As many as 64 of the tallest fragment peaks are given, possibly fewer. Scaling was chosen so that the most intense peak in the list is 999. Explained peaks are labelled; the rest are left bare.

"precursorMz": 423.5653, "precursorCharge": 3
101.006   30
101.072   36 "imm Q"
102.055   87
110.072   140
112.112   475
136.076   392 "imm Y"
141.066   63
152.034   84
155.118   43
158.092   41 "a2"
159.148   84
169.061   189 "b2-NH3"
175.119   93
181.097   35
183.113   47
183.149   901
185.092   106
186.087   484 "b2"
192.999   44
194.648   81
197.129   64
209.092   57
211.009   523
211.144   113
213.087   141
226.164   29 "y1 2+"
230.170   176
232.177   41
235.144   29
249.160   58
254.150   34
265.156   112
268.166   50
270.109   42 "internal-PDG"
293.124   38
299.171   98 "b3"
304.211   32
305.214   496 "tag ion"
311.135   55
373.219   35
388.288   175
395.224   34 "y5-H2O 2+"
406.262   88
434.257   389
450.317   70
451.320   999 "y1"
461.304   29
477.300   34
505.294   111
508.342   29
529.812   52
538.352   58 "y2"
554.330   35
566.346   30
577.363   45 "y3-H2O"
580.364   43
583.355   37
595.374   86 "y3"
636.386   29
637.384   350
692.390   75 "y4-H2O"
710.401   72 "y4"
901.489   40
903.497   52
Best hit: GQIYPDGSK(+304.21), probability 0.99
Mods: a TMTpro tag on K9; Chemical formula: C50[13C]7H90N12[15N]2O18; Theoretical neutral mass: 1267.6733 Da; Share of listed intensity explained: 37%; Bonds covered: 6 of 8; Precursor neutral mass: 1267.674 Da

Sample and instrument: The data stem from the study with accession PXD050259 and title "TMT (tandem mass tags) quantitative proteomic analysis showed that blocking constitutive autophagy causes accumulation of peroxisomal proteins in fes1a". The specimen is from Arabidopsis thaliana. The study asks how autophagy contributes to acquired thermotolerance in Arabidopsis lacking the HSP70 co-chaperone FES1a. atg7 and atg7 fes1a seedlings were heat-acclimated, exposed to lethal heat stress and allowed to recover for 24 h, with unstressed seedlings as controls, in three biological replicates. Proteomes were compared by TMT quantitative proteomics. Experimental condition: material: seedlings; medium: MS solid medium. enzyme=trypsin. Instrument: Q Exactive HF (fragmentation by HCD).